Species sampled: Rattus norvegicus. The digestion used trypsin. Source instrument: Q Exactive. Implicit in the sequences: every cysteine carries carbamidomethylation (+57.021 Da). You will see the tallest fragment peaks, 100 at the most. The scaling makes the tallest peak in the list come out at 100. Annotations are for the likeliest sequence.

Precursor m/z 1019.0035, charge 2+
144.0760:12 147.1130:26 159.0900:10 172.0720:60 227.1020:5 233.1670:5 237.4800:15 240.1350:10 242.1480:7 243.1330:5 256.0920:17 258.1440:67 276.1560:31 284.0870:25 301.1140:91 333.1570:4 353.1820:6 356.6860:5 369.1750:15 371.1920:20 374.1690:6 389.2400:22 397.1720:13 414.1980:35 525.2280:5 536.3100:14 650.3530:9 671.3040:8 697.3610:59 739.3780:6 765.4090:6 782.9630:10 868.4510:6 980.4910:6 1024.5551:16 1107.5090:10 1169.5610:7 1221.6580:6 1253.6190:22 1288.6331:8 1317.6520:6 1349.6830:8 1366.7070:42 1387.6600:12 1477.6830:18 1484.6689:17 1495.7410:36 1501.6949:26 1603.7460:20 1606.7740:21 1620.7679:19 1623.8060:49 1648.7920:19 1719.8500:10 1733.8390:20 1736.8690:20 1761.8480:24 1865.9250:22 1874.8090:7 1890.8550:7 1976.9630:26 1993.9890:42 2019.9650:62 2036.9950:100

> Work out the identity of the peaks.
147.1130 -> y1+, 276.1560 -> y2+, 389.2400 -> y3+, 536.3100 -> y4+, 650.3530 -> y5+, 868.4510 -> y7+, 1024.5551 -> y8+, 1253.6190 -> y10+, 1366.7070 -> y11+, 1495.7410 -> y12+, 1623.8060 -> y13+, 1736.8690 -> y14+, 1865.9250 -> y15+, 172.0720 -> b1+, 301.1140 -> b2+, 414.1980 -> b3+, 671.3040 -> b5+, 1169.5610 -> b9+, 1387.6600 -> b11+, 1501.6949 -> b12+, 1648.7920 -> b13+, 1761.8480 -> b14+, 258.1440 -> y2-H2O+, 1349.6830 -> y11-NH3+, 739.3780 -> y12-H2O++, 1606.7740 -> y13-NH3+, 1719.8500 -> y14-NH3+, 284.0870 -> b2-NH3+, 397.1720 -> b3-NH3+, 525.2280 -> b4-NH3+, 1484.6689 -> b12-NH3+, 144.0760 -> a1+, 1620.7679 -> a13+, 2036.9950 -> parent+, 242.1480 -> internal-LQ, 243.1330 -> internal-EL, 333.1570 -> internal-FAN, 353.1820 -> internal-ELQ-H2O, 371.1920 -> internal-ELQ

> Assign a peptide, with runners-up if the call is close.
(carb)-QELQELNDRFANFIEK
How sure: 0.90

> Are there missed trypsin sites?
Missed after R9; count 1.

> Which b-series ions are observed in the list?
b1, b2, b3, b5, b9, b11, b12, b13 and b14.

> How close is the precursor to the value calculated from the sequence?
The mass error is -1.9 ppm, as the calculated m/z is 1019.0054.